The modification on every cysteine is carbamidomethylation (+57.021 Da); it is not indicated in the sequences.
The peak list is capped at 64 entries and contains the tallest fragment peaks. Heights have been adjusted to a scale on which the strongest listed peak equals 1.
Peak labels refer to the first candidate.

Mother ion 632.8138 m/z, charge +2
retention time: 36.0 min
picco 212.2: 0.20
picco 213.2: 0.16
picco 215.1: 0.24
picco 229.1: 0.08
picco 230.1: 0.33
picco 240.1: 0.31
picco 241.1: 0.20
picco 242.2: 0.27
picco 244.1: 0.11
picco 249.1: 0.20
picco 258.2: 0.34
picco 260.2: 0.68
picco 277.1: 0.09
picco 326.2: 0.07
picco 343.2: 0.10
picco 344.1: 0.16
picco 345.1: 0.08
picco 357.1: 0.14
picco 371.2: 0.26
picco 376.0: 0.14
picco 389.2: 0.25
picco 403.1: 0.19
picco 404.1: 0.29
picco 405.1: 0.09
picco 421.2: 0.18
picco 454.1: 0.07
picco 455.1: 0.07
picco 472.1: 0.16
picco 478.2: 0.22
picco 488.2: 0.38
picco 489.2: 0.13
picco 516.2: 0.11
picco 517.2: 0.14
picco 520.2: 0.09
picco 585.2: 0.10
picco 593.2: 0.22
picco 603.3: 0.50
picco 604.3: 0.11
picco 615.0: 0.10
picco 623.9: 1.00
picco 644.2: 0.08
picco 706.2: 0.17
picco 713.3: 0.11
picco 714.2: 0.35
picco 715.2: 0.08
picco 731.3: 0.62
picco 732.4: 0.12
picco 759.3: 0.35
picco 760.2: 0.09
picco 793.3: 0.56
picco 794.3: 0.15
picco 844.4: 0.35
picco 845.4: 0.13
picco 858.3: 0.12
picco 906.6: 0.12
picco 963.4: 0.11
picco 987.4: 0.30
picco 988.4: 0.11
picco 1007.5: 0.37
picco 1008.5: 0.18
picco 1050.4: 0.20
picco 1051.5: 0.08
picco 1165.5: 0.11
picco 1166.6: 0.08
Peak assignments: y(4) at 478.2, y(5) +D at 593.2, y(6) +I at 706.2, y(7) +S at 793.3, y(9) +GL at 963.4, y(10) +S at 1050.4, y(11) +D at 1165.5, b(2) +VD at 215.1, b(5) +SGL at 472.1, b(5)-H2O at 454.1, precursor-H2O++ at 623.9, y(7) iso1 at 794.3, y(10) iso1 at 1051.5, y(11) iso1 at 1166.6
Best hit: VDSGLSIDMATR
Match confidence: high
Modified residues: none
Theoretical neutral mass: 1263.6129 Da
Precursor mass error: +0.1 ppm
Explained intensity: 25%
Bond coverage: 7 of 11
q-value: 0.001
Protein's organism: Bacillus subtilis
Neutral mass: 1263.613 Da
Order not fixed by the main ion series: G4-L5, M9-R12

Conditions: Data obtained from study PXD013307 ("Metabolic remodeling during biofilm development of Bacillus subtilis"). The sample was sourced from Bacillus subtilis subsp. subtilis NCIB 3610 = ATCC 6051 = DSM 10. Experimental condition: strain: NCIB 3610; material: pellicle biofilm cells; time: 28 h. The proteins underwent trypsin digestion. Fragmentation = HCD. MS2 resolution: low (0.5 m/z tolerance).